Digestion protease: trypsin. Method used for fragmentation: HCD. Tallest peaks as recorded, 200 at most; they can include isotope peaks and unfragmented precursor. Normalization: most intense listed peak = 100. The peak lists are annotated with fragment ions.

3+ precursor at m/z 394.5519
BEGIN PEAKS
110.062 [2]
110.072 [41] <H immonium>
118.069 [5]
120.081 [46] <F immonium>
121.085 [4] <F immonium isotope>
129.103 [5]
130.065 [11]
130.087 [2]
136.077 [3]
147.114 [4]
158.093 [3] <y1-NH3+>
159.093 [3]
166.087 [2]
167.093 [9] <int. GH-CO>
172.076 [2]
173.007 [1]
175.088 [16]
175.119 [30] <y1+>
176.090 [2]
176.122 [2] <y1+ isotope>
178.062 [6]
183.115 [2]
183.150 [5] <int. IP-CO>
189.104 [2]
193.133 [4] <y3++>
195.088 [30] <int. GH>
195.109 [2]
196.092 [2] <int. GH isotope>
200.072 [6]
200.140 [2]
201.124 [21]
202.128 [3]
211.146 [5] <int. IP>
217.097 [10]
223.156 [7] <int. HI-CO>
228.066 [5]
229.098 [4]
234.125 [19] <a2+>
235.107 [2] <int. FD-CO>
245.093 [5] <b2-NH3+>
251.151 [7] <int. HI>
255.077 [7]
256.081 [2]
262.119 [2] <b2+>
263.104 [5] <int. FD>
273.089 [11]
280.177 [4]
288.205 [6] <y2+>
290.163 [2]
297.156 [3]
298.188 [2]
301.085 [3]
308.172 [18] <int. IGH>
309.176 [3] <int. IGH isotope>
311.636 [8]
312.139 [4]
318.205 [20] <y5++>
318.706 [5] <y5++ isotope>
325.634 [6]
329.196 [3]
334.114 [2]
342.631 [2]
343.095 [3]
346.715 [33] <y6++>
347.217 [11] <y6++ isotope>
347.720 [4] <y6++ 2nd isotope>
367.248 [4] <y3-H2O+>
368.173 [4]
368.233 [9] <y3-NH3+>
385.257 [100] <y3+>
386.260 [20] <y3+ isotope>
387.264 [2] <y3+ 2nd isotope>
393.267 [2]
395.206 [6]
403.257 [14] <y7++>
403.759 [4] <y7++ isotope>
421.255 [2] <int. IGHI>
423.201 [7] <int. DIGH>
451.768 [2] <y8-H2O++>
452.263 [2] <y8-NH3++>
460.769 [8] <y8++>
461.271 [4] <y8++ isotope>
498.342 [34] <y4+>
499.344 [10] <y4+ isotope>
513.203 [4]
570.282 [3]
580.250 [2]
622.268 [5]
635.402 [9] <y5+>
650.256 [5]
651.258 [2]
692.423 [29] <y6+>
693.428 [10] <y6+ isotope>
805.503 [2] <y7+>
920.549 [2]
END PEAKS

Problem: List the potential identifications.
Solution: NFDIGHIPLR
How sure: firm

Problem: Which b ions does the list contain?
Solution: b2.

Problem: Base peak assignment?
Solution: m/z 385.257 represents y3+, namely the last 3 residues (PLR), charge 1+.

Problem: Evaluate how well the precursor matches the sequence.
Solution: Referenced to the computed m/z of 394.5524, the error is -1.2 ppm.